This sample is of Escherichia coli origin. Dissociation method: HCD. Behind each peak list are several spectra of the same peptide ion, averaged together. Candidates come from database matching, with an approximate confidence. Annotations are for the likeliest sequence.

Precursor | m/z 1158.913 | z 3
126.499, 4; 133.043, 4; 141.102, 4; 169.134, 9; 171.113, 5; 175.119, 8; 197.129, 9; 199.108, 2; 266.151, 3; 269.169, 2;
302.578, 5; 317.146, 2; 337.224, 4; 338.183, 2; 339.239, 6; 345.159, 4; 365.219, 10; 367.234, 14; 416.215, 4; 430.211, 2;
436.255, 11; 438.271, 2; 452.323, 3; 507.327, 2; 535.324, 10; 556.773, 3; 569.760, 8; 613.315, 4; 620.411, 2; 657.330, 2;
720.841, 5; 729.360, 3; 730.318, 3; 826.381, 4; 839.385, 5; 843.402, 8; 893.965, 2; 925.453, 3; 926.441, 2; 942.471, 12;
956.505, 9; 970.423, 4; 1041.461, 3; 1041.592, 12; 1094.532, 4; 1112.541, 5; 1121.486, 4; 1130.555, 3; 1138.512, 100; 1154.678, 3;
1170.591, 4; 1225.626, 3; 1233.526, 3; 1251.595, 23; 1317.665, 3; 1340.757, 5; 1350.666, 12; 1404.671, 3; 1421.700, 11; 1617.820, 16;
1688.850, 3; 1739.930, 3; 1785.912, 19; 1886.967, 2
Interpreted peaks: y9 = 1138.51, y10 = 1251.60, y16 = 1785.91, y14 = 1617.82, internal PVAV = 367.23, y11 = 1350.67, internal PAPVA = 436.26, y12 = 1421.70, internal PAPVAV = 535.32, internal PAPV = 365.22, internal PV = 197.13, internal PV-CO = 169.13, y1 = 175.12, y9(2+) = 569.76, y6 = 839.39, b2 = 171.11, y7 = 970.42, internal C(+57.02)LA = 345.16, C(cam) immonium = 133.04, b9-H2O = 826.38, y9-NH3 = 1121.49, b10-H2O = 925.45, internal PAP = 266.15, y8 = 1041.46, y15 = 1688.85, y17 = 1886.97, b10-H2O M+1 = 926.44, y2 = 338.18, internal TP = 199.11, b5 = 430.21
ID: VAAGMAN(+0.98)DLVSTIC(+57.02)LATPAPVAVLPAMNQQMYR (confidence 0.99)
Modifications: deamidation on N7 and carbamidomethylation on C14
Intensity explained: 69%
Bond coverage: 15 of 32
Taxon: Escherichia coli